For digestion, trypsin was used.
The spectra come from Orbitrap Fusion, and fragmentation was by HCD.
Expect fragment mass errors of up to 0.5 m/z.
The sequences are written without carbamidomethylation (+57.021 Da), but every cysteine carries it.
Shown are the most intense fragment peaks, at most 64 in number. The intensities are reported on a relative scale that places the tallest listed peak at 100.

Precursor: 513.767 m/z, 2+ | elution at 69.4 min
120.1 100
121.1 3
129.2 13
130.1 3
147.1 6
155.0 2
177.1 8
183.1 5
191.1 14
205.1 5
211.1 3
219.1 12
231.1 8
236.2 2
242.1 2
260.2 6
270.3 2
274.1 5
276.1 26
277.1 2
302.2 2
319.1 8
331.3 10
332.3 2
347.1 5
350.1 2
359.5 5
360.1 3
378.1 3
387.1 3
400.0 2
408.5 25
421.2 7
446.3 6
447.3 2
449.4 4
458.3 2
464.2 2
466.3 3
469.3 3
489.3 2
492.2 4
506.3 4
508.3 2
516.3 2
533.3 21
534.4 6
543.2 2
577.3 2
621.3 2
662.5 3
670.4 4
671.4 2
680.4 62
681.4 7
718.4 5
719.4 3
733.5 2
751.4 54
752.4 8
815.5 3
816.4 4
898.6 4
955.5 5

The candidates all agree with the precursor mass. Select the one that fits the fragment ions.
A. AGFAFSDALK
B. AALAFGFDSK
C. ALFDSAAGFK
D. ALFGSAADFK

A - AGFAFSDALK. b and y ions that find a matching peak: 13 for A, 3 for B, 6 for C and 5 for D.

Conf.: 0.99
Labelled peaks:
m/z 120.1: F immonium
m/z 129.2: b2 or y1-H2O
m/z 147.1: y1
m/z 260.2: y2
m/z 276.1: b3
m/z 319.1: a4
m/z 331.3: y3
m/z 347.1: b4
m/z 446.3: y4
m/z 447.3: y4 M+1
m/z 466.3: a5
m/z 533.3: y5
m/z 534.4: y5 M+1
m/z 680.4: y6
m/z 681.4: y6 M+1
m/z 751.4: y7
m/z 752.4: y7 M+1
m/z 898.6: y8
m/z 955.5: y9